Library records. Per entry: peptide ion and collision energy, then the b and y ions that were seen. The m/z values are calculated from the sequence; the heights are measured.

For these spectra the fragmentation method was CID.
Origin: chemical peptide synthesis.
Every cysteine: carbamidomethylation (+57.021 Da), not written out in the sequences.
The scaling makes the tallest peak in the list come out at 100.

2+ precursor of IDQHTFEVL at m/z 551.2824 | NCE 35
229.118,13 = b2
231.170,3 = y2
247.622,10 = b4^2+
360.213,14 = y3
371.680,3 = b6^2+
436.201,1 = b7^2+
485.735,100 = b8^2+
494.236,3 = b4
742.352,46 = b6
871.394,9 = b7
970.463,23 = b8

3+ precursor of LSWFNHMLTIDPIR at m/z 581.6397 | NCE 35
201.123,7 = b2
307.187,3 = y5^2+
357.711,5 = y6^2+
385.256,28 = y3
387.203,2 = b3
458.710,3 = b7^2+
479.773,1 = y8^2+
500.283,33 = y4
515.252,40 = b8^2+
534.271,3 = b4
548.303,5 = y9^2+
565.776,10 = b9^2+
605.324,10 = y10^2+
613.367,27 = y5
622.318,6 = b10^2+
678.858,29 = y11^2+
679.832,17 = b11^2+
714.414,30 = y6
771.898,100 = y12^2+
785.373,2 = b6
815.414,33 = y13^2+
827.499,6 = y7
916.413,4 = b7
958.539,2 = y8
1029.497,5 = b8
1130.545,4 = b9

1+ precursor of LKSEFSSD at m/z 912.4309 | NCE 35
308.109,3 = y3
329.218,2 = b3
455.177,12 = y4
458.261,13 = b4
584.220,5 = y5
605.329,55 = b5
671.252,29 = y6
692.361,62 = b6
779.393,100 = b7
799.347,10 = y7

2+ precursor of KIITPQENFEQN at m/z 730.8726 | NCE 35
242.186,2 = b2
261.119,5 = y2
341.218,18 = b6^2+
355.270,20 = b3
390.162,5 = y3
456.318,29 = b4
462.761,5 = b8^2+
536.295,8 = b9^2+
537.230,14 = y4
553.371,9 = b5
600.817,29 = b10^2+
651.273,8 = y5
664.846,100 = b11^2+
681.429,14 = b6
780.316,3 = y6
810.472,8 = b7
908.374,6 = y7
924.515,9 = b8
1005.427,42 = y8
1071.583,11 = b9
1106.475,27 = y9
1200.626,12 = b10
1219.559,8 = y10
1328.684,2 = b11
1332.643,6 = y11

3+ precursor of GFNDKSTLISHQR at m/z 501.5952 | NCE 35
175.119,2 = y1
205.097,5 = b2
220.622,9 = y3^2+
264.138,16 = y4^2+
303.178,14 = y2
319.140,2 = b3
320.680,20 = y5^2+
377.222,5 = y6^2+
427.746,9 = y7^2+
432.217,5 = b8^2+
434.167,23 = b4
440.236,31 = y3
471.262,10 = y8^2+
488.759,1 = b9^2+
527.268,100 = y4
532.275,3 = b10^2+
535.309,22 = y9^2+
562.262,3 = b5
592.823,20 = y10^2+
600.804,5 = b11^2+
640.353,39 = y5
649.294,61 = b6
664.833,4 = b12^2+
750.342,12 = b7
753.437,3 = y6
854.484,2 = y7
863.426,49 = b8
941.516,3 = y8
976.510,6 = b9
1063.542,3 = b10

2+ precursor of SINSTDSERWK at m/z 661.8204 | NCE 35
201.123,3 = b2
315.166,6 = b3
333.192,6 = y2
353.188,2 = y5^2+
402.198,2 = b4
461.225,3 = y7^2+
489.293,23 = y3
495.728,3 = b9^2+
504.741,11 = y8^2+
561.762,100 = y9^2+
588.768,1 = b10^2+
618.273,19 = b6
705.368,42 = y5
820.395,25 = y6
834.348,2 = b8
921.442,19 = y7
990.449,14 = b9
1008.474,23 = y8
1122.517,24 = y9
1176.528,9 = b10

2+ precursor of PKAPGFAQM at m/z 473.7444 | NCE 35
150.058,10 = y1
226.155,30 = b2
278.117,11 = y2
297.192,40 = b3
299.671,1 = b6^2+
335.190,4 = b7^2+
349.154,17 = y3
394.245,6 = b4
399.219,100 = b8^2+
425.218,3 = y8^2+
451.266,17 = b5
496.222,3 = y4
553.244,4 = y5
598.335,37 = b6
650.297,62 = y6
669.372,23 = b7
721.334,37 = y7
797.430,24 = b8
849.429,9 = y8

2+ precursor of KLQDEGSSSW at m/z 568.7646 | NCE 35
205.097,31 = y1
242.186,3 = b2
292.129,19 = y2
307.661,8 = b5^2+
370.245,17 = b3
379.161,8 = y3
423.204,1 = b8^2+
466.193,31 = y4
485.272,11 = b4
523.215,18 = y5
614.314,23 = b5
652.257,9 = y6
671.336,9 = b6
758.368,26 = b7
767.284,27 = y7
845.400,32 = b8
895.343,10 = y8
932.432,100 = b9
1008.427,6 = y9